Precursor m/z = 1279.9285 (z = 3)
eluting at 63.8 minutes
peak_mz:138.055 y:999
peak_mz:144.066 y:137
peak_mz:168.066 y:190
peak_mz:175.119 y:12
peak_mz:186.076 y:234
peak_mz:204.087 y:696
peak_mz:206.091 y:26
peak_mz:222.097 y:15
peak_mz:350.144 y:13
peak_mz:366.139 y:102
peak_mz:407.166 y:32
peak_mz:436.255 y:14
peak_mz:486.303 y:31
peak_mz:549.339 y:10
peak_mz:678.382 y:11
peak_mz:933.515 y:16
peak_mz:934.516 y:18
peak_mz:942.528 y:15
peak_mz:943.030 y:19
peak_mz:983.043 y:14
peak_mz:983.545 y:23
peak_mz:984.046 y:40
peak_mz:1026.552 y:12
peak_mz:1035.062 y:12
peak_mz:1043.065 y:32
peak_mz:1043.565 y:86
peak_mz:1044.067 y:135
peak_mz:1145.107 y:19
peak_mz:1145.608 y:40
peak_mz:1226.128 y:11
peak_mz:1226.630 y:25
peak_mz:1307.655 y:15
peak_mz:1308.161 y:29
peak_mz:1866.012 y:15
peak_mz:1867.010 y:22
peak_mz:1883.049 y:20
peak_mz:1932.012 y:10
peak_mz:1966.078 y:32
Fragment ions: -
Candidates, best first: no reliable match
Measured neutral mass: 3836.764 Da

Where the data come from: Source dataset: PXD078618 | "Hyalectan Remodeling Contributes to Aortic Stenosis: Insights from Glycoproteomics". The sample comes from Homo sapiens. Recorded for this sample: material: aortic valve leaflet; extract: guanidine HCl extract, glycopeptide enriched (HILIC-Z); multiplexed groups: control valve, noncalcified and calcified regions of diseased valve, pooled reference. Peptides were generated by digestion with trypsin. Fragmentation was carried out by HCD, with Orbitrap Ascend as the instrument.